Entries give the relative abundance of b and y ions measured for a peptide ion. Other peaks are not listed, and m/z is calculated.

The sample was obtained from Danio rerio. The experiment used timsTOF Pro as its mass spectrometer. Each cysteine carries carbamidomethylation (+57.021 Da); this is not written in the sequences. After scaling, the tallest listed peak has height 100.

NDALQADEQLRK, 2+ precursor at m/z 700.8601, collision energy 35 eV
230.077 | 20 b2; 301.114 | 81 b3; 303.214 | 13 y2; 414.198 | 6 b4
416.298 | 17 y3; 542.257 | 32 b5; 544.357 | 19 y4; 613.294 | 8 b6
673.399 | 61 y5; 728.321 | 18 b7; 788.426 | 57 y6; 859.463 | 100 y7
987.522 | 37 y8; 1100.606 | 10 y9; 1171.643 | 12 y10; 1254.607 | 6 b11

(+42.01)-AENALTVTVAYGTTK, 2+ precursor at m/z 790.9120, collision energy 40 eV
243.098 | 9 b2; 248.160 | 8 y2; 349.208 | 15 y3; 357.140 | 89 b3
406.230 | 21 y4; 428.178 | 100 b4; 541.262 | 21 b5; 569.293 | 52 y5
640.330 | 57 y6; 642.309 | 19 b6; 739.398 | 44 y7; 741.378 | 6 b7
840.446 | 48 y8; 842.425 | 15 b8; 939.515 | 33 y9; 941.494 | 10 b9
1040.562 | 25 y10; 1153.646 | 21 y11; 1224.683 | 14 y12

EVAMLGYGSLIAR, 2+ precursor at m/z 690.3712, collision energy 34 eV
229.118 | 13 b2; 246.156 | 7 y2; 300.155 | 100 b3; 359.240 | 10 y3
431.196 | 12 b4; 472.324 | 9 y4; 544.280 | 9 b5; 559.356 | 10 y5
601.301 | 1 b6; 616.378 | 3 y6; 764.365 | 9 b7; 779.441 | 44 y7
821.386 | 3 b8; 836.462 | 16 y8; 949.547 | 3 y9; 1021.502 | 4 b10
1080.587 | 7 y10; 1134.586 | 2 b11; 1151.624 | 17 y11

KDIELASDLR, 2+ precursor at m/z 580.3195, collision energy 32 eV
244.129 | 22 b2; 288.203 | 31 y2; 357.213 | 43 b3; 403.230 | 6 y3
486.256 | 20 b4; 490.262 | 26 y4; 561.299 | 44 y5; 599.340 | 19 b5
670.377 | 13 b6; 674.383 | 47 y6; 757.409 | 7 b7; 803.426 | 100 y7
872.436 | 21 b8; 916.510 | 24 y8; 985.520 | 7 b9; 1031.537 | 15 y9

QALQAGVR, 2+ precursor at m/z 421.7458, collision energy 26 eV
274.187 | 9 y2; 313.187 | 15 b3; 331.209 | 44 y3; 402.246 | 100 y4
441.246 | 7 b4; 512.283 | 29 b5; 530.305 | 71 y5; 569.304 | 13 b6
643.389 | 22 y6; 668.373 | 15 b7; 714.426 | 13 y7

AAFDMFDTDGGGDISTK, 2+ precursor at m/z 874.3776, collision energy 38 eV
248.160 | 18 y2; 290.150 | 33 b3; 335.193 | 48 y3; 405.177 | 62 b4
448.277 | 22 y4; 536.217 | 39 b5; 563.304 | 29 y5; 620.325 | 25 y6
677.346 | 18 y7; 683.286 | 23 b6; 734.368 | 100 y8; 798.313 | 28 b7
849.395 | 31 y9; 899.360 | 36 b8; 950.443 | 36 y10; 1014.387 | 11 b9
1065.469 | 11 y11; 1071.409 | 6 b10; 1212.538 | 15 y12; 1343.578 | 35 y13
1458.605 | 19 y14